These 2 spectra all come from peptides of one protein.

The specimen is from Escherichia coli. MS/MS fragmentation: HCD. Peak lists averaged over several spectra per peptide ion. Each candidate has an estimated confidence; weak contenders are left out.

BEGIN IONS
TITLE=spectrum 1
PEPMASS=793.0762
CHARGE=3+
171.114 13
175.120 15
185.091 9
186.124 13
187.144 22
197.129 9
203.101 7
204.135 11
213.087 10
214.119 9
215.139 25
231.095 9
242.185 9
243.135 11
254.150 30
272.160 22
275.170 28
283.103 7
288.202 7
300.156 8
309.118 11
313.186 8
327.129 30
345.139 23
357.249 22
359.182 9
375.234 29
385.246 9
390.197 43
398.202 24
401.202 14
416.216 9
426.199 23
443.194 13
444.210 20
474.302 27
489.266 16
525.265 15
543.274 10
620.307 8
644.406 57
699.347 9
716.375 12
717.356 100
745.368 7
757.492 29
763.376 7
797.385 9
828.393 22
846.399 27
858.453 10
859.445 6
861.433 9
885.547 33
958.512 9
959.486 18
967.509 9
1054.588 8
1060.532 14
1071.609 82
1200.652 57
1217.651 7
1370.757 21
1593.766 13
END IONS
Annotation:
- y2, 204.135
- y3, 275.170
- y4, 390.197
- y5, 489.266
- y6, 620.307
- y7, 717.356
- y7++, 359.182
- y8, 846.399
- y9, 959.486
- y10, 1060.532
- y15, 1593.766
- y15++, 797.385
- y16++, 861.433
- y18++, 967.509
- y20+++, 716.375
- b2, 231.095
- b3, 345.139
- b4, 444.210
- b5, 543.274
- y2-H2O, 186.124
- y8-H2O, 828.393
- y18-H2O++, 958.512
- b2-H2O, 213.087
- b3-H2O, 327.129
- b4-H2O, 426.199
- b5-H2O, 525.265
- a2, 203.101
- a4, 416.216
- internal-TI-CO, 187.144
- internal-TI-H2O, 197.129
- internal-NV, 214.119
- internal-TI, 215.139
- internal-LK, 242.185
- internal-IE, 243.135
- internal-NVV, 313.186
- internal-PMVN[+0.9840], 443.194
Assignment: ETNVVLKPGMTFTIEPMVN[+0.9840]AGK
Conf.: 99%
Alternative assignments: none found

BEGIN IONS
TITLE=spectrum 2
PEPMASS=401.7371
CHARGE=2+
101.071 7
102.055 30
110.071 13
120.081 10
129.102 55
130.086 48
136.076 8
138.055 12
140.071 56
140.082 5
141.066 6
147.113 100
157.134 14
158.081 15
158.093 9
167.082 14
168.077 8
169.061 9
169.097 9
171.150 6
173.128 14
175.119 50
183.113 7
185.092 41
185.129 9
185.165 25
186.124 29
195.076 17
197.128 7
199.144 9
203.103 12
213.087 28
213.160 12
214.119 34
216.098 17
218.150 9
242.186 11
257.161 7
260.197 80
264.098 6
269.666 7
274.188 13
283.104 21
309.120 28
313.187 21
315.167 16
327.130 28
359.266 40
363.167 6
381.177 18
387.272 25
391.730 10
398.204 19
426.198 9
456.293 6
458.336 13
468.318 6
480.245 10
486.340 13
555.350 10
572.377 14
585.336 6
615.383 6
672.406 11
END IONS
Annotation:
- y1, 147.113
- y2, 260.197
- y3, 359.266
- y4, 458.336
- y5, 572.377
- y1-H2O, 129.102
- y1-NH3, 130.086
- y2-H2O, 242.186
- y5-NH3, 555.350
- b2-H2O, 213.087
- b3-H2O, 327.130
- b4-H2O, 426.198
- a1, 102.055
- a2, 203.103
- internal-NVV, 313.187
- internal-TNV, 315.167
Assignment: ETNVVLK
Conf.: 99%
Alternative assignments: none found

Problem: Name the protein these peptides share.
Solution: Methionine aminopeptidase (map, P0AE18).

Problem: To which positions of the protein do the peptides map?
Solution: ETNVVLK (190-196), ETNVVLKPGMTFTIEPMVNAGK (190-211).

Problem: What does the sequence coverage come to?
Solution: That is 22 of 264 residues, so 8%.